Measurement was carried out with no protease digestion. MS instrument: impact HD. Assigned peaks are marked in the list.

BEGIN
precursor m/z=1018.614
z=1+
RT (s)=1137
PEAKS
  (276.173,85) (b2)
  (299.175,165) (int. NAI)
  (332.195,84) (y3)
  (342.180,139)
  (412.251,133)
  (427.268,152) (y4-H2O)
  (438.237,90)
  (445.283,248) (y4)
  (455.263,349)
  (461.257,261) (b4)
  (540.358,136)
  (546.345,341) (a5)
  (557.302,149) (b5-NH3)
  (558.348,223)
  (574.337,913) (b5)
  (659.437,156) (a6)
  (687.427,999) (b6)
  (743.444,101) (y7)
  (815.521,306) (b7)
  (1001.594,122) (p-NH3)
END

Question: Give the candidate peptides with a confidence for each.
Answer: FKNAIIKNA - near certain

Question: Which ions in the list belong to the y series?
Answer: y3, y4 and y7.

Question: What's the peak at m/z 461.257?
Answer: The ion b4 accounts for m/z 461.257: the first 4 residues (FKNA), charge 1+.

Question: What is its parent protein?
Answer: Beta-endorphin (POMC, P01203), residues 18 to 26 (not unique: other genes encoding it, 1).